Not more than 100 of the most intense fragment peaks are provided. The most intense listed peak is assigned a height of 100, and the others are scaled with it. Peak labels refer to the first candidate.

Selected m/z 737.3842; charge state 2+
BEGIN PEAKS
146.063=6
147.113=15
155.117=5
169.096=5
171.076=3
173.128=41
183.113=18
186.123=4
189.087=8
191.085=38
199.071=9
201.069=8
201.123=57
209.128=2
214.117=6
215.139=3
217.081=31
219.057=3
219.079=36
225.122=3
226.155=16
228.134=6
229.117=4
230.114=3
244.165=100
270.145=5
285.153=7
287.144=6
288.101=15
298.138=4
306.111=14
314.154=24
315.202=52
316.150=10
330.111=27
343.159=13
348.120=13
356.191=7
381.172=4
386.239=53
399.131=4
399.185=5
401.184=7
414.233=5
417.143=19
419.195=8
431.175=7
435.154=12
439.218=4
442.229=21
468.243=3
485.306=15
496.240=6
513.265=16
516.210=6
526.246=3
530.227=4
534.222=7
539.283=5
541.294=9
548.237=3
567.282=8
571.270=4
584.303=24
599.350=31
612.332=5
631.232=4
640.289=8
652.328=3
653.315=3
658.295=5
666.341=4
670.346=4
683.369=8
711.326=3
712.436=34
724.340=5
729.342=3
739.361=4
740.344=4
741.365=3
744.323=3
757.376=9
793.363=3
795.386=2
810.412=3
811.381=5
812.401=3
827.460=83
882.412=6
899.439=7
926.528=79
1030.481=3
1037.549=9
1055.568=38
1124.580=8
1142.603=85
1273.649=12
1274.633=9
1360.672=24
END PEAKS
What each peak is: y1 +K at 147.113; y2 +P at 244.165; y3 +A at 315.202; y4 +A at 386.239; y5 +V at 485.306; y6 +N at 599.350; y7 +L at 712.436; y8 +D at 827.460; y8++ at 414.233; y9 +V at 926.528; y10 +E at 1055.568; y11 +S at 1142.603; y12 +M at 1273.649; y13 +S at 1360.672; b2 +IS at 201.123; b4 +MS at 419.195; b5 +E at 548.237; y2-H2O at 226.155; b2-H2O at 183.113; b3-H2O at 314.154; b4-H2O at 401.184; b5-H2O at 530.227; b7-H2O at 744.323; a2 at 173.128; AP internal at 169.096; NV-CO internal at 186.123; SE-CO internal at 189.087; SM-CO internal at 191.085; SE-H2O internal at 199.071; SM-H2O internal at 201.069; NV internal at 214.117; SE internal at 217.081; SM internal at 219.079; LN internal at 228.134; EV internal at 229.117; NVA internal at 285.153; SMS-H2O internal at 288.101; SEV-H2O internal at 298.138; SMS internal at 306.111; SEV internal at 316.150; MSE-H2O internal at 330.111; DLN internal at 343.159; MSE internal at 348.120; NVAA internal at 356.191; SEVD internal at 431.175; SMSE internal at 435.154; VDLN internal at 442.229
Shortlist:
1) ISMSEVDLNVAAPK, probability 99%
PTMs: none
Molecular formula: C63H108N16O22S
Precursor error: -0.4 ppm
Explained intensity: 79%
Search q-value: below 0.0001
Protein: Neuroblast differentiation-associated protein AHNAK (AHNAK, Q09666)
Species: Homo sapiens
Order not shown by the fragments: none

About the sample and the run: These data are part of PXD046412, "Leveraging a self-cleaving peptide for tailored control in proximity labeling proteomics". Sampled organism(s): Homo sapiens. Conditions of this sample: material: cells; extract: streptavidin pull-down of biotinylated proteins. For digestion, trypsin was used. Which instrument? Q Exactive HF. Charge deconvolution was applied to those fragments whose charge was readable.